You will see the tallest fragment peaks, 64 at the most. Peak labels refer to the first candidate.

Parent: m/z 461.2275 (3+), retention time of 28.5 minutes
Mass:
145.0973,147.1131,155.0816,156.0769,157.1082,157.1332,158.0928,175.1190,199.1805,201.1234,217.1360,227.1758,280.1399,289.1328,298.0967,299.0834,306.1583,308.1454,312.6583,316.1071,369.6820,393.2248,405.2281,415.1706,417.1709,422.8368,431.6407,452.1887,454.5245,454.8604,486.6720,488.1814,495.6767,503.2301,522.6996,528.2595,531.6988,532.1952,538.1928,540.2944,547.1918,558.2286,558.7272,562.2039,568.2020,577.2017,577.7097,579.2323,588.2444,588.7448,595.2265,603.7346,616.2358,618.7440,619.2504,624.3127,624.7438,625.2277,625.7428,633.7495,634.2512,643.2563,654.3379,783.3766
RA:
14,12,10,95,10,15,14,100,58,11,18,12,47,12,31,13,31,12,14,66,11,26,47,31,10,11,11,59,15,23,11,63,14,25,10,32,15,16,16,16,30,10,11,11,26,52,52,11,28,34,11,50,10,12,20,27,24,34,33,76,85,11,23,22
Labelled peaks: y1 +H at 156.0769; y2 +C[Carbamidomethyl] at 316.1071; y3 +V at 415.1706; y4 +L at 528.2595; b3 +AAH at 280.1399; b4 +I at 393.2248; b5 +F at 540.2944; b6 +N at 654.3379; b7 +E at 783.3766; y2-H2O at 298.0967
Interpretation: AAHIFNEALVC[Carbamidomethyl]H
Posterior probability: 0.99
Could also be: none close
Elemental formula: C61H92N18O17S | Calculated monoisotopic mass: 1380.6609 Da | Precursor mass error: -0.1 ppm | Backbone bonds with an ion: 9 of 11 | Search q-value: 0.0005 | Species: Homo sapiens | Order not shown by the fragments: A1-H3

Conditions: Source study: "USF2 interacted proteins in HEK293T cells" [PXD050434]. Sample origin: Homo sapiens. Sample conditions: strain: HEK293T; material: cells; genotype: overexpression of GFP-USF2; treatment: GFP-Trap pull-down (bait GFP-USF2); extract: GFP-Trap eluate. Digestion was done with trypsin. Fragmentation: HCD; instrument: Orbitrap Exploris 240.